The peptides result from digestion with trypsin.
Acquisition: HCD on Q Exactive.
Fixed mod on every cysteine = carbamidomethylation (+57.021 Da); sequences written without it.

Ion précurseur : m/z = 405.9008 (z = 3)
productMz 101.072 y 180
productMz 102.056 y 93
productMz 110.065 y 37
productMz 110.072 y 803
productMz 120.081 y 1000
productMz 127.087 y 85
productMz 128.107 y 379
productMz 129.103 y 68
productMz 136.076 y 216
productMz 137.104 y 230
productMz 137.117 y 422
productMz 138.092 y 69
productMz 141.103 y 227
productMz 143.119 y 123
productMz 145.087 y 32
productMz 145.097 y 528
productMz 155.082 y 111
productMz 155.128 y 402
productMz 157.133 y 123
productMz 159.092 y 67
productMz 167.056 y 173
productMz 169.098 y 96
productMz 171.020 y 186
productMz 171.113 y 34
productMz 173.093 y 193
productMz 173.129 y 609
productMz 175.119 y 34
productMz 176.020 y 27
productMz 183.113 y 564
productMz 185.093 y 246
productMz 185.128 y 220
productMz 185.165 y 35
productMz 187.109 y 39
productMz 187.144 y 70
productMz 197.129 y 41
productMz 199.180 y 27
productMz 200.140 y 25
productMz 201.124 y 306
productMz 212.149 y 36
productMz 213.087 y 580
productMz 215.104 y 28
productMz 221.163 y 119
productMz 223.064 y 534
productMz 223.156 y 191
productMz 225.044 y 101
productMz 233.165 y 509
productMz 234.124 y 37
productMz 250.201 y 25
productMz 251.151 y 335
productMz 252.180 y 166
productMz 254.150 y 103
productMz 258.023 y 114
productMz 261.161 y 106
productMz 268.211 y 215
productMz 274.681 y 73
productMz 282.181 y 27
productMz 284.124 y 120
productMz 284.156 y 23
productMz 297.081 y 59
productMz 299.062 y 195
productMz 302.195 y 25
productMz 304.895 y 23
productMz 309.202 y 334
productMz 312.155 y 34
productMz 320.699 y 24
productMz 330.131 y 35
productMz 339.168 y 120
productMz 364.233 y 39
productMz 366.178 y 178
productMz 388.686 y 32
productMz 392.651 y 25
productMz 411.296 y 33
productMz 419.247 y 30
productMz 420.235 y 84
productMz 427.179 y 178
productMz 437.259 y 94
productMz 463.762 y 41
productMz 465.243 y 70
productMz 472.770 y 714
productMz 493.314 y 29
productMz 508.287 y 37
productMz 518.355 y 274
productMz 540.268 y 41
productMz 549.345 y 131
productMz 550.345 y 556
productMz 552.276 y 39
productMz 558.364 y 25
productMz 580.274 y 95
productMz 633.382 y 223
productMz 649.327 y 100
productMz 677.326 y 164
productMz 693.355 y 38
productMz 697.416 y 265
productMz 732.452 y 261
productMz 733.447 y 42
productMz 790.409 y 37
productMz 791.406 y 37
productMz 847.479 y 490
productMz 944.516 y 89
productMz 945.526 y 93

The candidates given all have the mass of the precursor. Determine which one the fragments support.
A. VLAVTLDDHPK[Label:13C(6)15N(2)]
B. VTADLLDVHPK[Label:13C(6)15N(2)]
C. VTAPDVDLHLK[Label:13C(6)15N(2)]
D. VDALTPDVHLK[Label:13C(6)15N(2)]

Which one? C, VTAPDVDLHLK[Label:13C(6)15N(2)].

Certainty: 99%
Interpreted peaks:
- 110.07: Imm-H
- 137.12: y1-H2O
- 155.13: y1
- 173.13: a2
- 183.11: b2-H2O
- 201.12: b2
- 250.20: y2-H2O
- 254.15: b3-H2O
- 268.21: y2
- 284.12: APD internal
- 312.16: PDV internal
- 330.13: DVD internal
- 364.23: LHL internal
- 366.18: DLH internal
- 463.76: y8-H2O^2+
- 465.24: VDLH internal
- 472.77: y8^2+
- 508.29: y9^2+
- 518.36: y4
- 540.27: PDVDL internal
- 633.38: y5
- 677.33: PDVDLH internal
- 732.45: y6
- 847.48: y7